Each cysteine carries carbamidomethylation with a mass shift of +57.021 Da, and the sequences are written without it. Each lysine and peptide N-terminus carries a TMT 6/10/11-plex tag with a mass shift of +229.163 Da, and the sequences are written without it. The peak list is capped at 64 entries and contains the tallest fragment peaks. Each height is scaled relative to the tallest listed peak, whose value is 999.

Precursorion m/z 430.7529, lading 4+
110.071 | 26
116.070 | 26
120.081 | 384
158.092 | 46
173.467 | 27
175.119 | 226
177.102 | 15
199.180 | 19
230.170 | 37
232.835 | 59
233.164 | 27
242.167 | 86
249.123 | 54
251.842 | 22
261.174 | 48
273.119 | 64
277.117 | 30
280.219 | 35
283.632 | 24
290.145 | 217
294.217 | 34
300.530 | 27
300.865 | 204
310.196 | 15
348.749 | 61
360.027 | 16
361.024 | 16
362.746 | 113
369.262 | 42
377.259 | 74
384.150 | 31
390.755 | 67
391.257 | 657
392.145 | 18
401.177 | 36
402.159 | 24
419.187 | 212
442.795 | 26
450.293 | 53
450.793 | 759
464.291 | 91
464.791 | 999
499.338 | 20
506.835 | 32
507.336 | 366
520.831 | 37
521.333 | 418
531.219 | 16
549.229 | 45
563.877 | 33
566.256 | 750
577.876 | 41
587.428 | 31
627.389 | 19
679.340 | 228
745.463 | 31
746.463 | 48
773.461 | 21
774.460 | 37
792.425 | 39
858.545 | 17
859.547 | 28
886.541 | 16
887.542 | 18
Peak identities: y1 +R at 175.119, y2 +D at 290.145, y3 +E at 419.187, y4 +F at 566.256, y4++ at 283.632, y5 +I at 679.340, y6 +L at 792.425, b1 +K at 587.428, b1++ at 294.217, b2++ +H at 362.746, b2+++ at 242.167, b3++ +G at 391.257, b3+++ at 261.174, b4++ +F at 464.791, b4+++ at 310.196, b5++ +L at 521.333, b6++ +I at 577.876, y1-NH3 at 158.092, y2-NH3 at 273.119, y3-H2O at 401.177, y3-NH3 at 402.159, y4-NH3 at 549.229, FE-CO internal at 249.123, FE internal at 277.117, FED internal at 392.145, imm H at 110.071, imm F at 120.081, cleaved tag at 230.170
Plausible peptides:
* KHGFLIFEDR	secure
Modifications: only the fixed ones; Molecular formula: C75[13C]8H128N18[15N]2O19; Error: -2.8 ppm; Intensity explained: 67%; Cleavages seen: 9 of 9; Protein's organism: Chaetomium thermophilum; Residues whose order the peaks leave open: none

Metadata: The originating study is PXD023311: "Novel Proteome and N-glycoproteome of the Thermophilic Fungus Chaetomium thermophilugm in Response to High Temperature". This sample is of Thermochaetoides thermophila origin. Digestion enzyme: trypsin. Fragmentation was carried out by HCD, with Q Exactive Plus as the instrument.